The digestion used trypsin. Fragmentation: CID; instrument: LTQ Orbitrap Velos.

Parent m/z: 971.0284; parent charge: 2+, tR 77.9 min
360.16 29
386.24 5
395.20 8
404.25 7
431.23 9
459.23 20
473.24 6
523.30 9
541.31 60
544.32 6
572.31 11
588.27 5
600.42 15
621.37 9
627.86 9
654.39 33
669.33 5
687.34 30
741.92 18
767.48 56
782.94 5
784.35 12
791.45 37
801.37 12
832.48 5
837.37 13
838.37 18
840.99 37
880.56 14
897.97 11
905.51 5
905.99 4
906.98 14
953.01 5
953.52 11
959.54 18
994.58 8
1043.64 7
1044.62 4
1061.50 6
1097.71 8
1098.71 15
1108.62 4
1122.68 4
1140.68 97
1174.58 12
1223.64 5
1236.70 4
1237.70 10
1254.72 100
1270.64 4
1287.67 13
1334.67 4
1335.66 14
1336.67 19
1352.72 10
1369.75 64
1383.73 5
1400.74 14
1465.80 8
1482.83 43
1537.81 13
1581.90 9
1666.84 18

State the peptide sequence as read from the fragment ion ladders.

The precursor m/z of 971.0284 at charge 2+ translates to a neutral mass of 1940.042 Da.

y fragments, read from the C-terminus, starting with one water and one proton (19.018):
y? 404.25: +385.23 = an unassigned stretch
y? 541.31: +137.06 = H
y? 654.39: +113.08 = L/I
y? 767.48: +113.09 = L/I
y? 880.56: +113.08 = L/I
y? 1140.68: +260.12 = a gap that fits L/I + M(+15.99), or P + Y (order open)
y? 1254.72: +114.04 = N
y? 1369.75: +115.03 = D
y? 1482.83: +113.08 = L/I
y? 1581.90: +99.07 = V
End of the y ladder to MH+: 359.15 = an unassigned stretch

b fragments, read from the N-terminus, starting with one proton (1.007):
b? 360.16: +359.15 = an unassigned stretch
b? 459.23: +99.07 = V
b? 572.31: +113.08 = L/I
b? 687.34: +115.03 = D
b? 801.37: +114.03 = N
b? 1061.50: +260.13 = a gap that fits L/I + M(+15.99), or P + Y (order open)
b? 1174.58: +113.08 = L/I
b? 1287.67: +113.09 = L/I
b? 1400.74: +113.07 = L/I
b? 1537.81: +137.07 = H
b? 1666.84: +129.03 = E
Final b -> MH+ less water: 256.20 = maybe K + K

These singly charged ions give only part of the sequence: {359.15}VLDN{260.13}LLLHE{256.20}. I and L are not distinguished.

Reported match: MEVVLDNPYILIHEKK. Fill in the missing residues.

MEV accounts for the 359.15 gap (calc. 359.151).
PY accounts for the 260.13 gap (calc. 260.116).
KK accounts for the 256.20 gap (calc. 256.190).
Total: 1940.044 Da calculated, 1940.042 Da from the precursor.

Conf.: 99%
Peak labels:
ion	m/z
b3	360.16
y3-H2O	386.24
internal-HEK	395.20
y3	404.25
a4	431.23
b4	459.23
y4-H2O	523.30
y4	541.31
a5	544.32
b5	572.31
y10(2+)	627.86
y5	654.39
b6-H2O	669.33
b6	687.34
y12(2+)	741.92
y6	767.48
y13-NH3(2+)	782.94
b7-NH3	784.35
y13(2+)	791.45
b7	801.37
y14-NH3(2+)	832.48
y14(2+)	840.99
y7	880.56
b15(2+)	897.97
y15(2+)	905.51
b9	1061.50
y9	1140.68
b10	1174.58
y10-H2O	1236.70
y10-NH3	1237.70
y10	1254.72
b11-NH3	1270.64
b11	1287.67
y11-NH3	1352.72
y11	1369.75
b12-NH3	1383.73
b12	1400.74
y12-NH3	1465.80
y12	1482.83
b13	1537.81
y13	1581.90
b14	1666.84